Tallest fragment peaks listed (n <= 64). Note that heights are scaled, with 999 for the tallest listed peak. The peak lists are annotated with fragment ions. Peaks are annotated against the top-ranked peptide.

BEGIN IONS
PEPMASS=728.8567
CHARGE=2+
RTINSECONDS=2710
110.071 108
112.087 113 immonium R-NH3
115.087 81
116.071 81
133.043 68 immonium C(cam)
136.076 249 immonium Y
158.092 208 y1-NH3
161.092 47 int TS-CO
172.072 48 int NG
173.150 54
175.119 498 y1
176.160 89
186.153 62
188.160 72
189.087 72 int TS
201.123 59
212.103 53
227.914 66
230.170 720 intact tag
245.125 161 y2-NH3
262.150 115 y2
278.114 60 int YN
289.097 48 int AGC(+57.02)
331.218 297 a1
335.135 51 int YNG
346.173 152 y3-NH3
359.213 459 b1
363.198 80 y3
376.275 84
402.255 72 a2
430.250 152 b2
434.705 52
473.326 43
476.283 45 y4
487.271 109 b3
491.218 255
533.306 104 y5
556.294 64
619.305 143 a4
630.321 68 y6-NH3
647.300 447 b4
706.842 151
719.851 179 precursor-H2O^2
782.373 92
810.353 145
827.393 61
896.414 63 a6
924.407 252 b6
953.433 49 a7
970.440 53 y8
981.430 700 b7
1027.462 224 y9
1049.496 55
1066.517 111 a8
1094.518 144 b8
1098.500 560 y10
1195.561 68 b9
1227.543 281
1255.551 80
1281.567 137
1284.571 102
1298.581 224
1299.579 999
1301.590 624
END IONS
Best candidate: (+229.16)-EAGC(+57.02)YNGITSR, high, 99%
Share of listed intensity explained: 63%
Cleavages seen: 9 of 10
Protein's organism: Homo sapiens
Measured neutral mass: 1455.699 Da
Residues whose order the peaks leave open: Y5-N6

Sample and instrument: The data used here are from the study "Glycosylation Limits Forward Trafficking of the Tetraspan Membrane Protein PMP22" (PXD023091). Organism of origin: Homo sapiens. The sample: strain: HEK293; material: cell lysate; treatment: anti-myc co-immunoprecipitation (PMP22 bait); extract: anti-myc immunoprecipitate; method: TMT 6-plex, MudPIT LC-MS/MS. Proteins were subjected to digestion with trypsin. The fragments were produced by HCD.